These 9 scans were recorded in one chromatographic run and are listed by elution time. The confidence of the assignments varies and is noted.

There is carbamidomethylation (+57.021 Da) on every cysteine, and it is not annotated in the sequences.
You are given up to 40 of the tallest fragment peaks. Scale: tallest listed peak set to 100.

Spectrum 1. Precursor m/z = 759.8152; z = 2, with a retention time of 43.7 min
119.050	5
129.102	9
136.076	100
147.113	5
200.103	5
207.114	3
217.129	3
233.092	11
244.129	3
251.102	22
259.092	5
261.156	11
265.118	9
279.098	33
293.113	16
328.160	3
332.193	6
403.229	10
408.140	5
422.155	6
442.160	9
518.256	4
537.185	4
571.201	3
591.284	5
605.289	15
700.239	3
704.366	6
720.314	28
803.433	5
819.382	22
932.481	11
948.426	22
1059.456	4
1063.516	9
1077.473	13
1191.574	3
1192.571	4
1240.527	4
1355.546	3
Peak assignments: nothing assigned
Call: not identified

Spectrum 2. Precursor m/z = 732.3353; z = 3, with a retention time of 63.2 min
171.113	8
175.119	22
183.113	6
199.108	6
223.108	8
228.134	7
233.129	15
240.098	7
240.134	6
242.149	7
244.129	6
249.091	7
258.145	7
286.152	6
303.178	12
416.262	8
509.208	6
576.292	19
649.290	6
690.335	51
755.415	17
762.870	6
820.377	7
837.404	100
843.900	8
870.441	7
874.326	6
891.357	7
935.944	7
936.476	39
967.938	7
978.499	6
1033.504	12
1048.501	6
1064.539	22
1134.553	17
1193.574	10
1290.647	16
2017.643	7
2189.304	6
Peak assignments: nothing assigned
Call: no reliable match

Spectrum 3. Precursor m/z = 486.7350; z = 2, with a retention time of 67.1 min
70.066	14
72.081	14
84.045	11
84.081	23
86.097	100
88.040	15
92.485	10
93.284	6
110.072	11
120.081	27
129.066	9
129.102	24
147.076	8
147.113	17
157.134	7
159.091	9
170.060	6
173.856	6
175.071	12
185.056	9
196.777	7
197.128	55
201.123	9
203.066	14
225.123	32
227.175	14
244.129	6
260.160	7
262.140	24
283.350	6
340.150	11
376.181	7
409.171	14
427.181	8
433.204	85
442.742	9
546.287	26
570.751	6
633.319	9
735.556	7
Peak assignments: {"147.113": "y1", "376.181": "y4", "197.128": "b2", "129.102": "y1-H2O", "244.129": "y3-NH3", "70.066": "immonium P", "72.081": "immonium V", "84.045": "immonium E-H2O", "84.081": "immonium K-NH3", "88.040": "immonium D"}
Call: VPEGVDDGGK [55%]; else anything else [45%]

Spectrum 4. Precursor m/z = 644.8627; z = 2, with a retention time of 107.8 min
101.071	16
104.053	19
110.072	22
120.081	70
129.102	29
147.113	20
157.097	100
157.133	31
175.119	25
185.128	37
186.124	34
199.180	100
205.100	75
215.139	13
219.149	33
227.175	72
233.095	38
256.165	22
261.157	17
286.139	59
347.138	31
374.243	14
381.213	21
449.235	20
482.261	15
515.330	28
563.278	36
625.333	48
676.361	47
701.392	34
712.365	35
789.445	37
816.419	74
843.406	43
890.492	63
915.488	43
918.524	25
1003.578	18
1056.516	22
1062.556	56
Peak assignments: nothing assigned
Call: no confident match

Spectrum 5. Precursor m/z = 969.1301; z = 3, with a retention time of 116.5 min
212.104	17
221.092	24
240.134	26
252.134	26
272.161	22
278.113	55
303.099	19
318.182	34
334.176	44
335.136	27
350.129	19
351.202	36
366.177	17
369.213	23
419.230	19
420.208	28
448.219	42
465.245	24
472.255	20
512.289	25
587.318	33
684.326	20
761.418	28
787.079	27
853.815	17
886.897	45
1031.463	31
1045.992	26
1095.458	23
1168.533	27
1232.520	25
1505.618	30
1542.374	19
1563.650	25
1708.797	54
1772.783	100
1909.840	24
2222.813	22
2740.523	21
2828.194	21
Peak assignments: nothing assigned
Call: unknown

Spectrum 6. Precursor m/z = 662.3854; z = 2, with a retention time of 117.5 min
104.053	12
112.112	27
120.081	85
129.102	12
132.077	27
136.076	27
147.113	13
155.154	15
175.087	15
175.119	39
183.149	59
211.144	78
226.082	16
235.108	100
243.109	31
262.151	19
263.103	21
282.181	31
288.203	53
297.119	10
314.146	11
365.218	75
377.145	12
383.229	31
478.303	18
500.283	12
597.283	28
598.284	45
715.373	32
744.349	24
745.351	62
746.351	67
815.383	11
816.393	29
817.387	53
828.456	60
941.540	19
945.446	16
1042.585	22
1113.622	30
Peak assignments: nothing assigned
Call: no reliable match

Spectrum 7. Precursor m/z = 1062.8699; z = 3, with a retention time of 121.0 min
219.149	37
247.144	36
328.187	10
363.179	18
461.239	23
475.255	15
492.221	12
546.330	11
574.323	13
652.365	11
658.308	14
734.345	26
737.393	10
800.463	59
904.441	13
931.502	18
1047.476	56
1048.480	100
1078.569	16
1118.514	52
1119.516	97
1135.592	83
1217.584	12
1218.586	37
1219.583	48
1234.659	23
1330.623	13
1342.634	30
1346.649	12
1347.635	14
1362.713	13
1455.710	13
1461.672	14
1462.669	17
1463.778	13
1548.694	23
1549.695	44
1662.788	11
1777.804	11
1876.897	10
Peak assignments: nothing assigned
Call: unknown

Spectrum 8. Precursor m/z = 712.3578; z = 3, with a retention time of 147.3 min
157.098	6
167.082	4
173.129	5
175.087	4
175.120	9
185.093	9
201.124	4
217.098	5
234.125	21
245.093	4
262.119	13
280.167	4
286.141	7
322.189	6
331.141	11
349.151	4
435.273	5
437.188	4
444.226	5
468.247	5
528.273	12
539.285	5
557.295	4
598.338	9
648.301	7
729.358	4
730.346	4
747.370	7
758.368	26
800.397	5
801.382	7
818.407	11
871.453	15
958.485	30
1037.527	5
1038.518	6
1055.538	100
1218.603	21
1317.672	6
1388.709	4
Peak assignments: {"175.120": "y1", "322.189": "y2", "435.273": "y3", "598.338": "y4", "758.368": "y5", "871.453": "y6", "958.485": "y7", "1055.538": "y8", "528.273": "y8^2", "1218.603": "y9", "1317.672": "y10", "1388.709": "y11", "262.119": "b2", "349.151": "b3", "648.301": "b6", "747.370": "b7", "818.407": "b8", "1037.527": "y8-H2O", "1038.518": "y8-NH3", "245.093": "b2-NH3", "331.141": "b3-H2O", "444.226": "b4-H2O", "729.358": "b7-H2O", "730.346": "b7-NH3", "800.397": "b8-H2O", "801.382": "b8-NH3", "234.125": "a2", "157.098": "PS-CO internal", "167.082": "PS-H2O internal", "173.129": "SL-CO internal", "185.093": "PS internal", "201.124": "SL internal", "286.141": "ADV internal", "437.188": "ICY internal"}
Call: NFSLADVAVYPSICYLFR [99%]
Elemental formula: C100H147N23O27S
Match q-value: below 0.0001

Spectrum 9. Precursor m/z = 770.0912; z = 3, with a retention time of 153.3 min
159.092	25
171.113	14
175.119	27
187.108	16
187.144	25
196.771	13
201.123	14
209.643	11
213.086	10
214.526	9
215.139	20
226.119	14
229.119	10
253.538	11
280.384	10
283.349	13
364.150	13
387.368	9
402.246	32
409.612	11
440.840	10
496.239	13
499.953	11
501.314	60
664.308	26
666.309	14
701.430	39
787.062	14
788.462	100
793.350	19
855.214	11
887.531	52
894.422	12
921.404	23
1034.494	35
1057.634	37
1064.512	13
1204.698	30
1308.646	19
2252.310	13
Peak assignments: {"175.119": "y1", "402.246": "y4", "501.314": "y5", "701.430": "y7", "788.462": "y8", "887.531": "y9", "1057.634": "y11", "1204.698": "y12", "187.108": "b2", "666.309": "b7", "894.422": "b9", "1308.646": "b13", "171.113": "GI internal", "201.123": "SI internal", "213.086": "DP internal", "229.119": "ID internal"}
Call: VSSFASSIDPIFGIVSSLVGVAR [99%]
Elemental formula: C105H170N26O32
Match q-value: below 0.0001

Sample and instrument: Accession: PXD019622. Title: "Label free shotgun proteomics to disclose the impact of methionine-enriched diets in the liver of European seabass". Species of origin: Dicentrarchus labrax. Conditions of this sample: material: liver; time: 85 days of feeding. Digested with trypsin. Instrument: Q Exactive.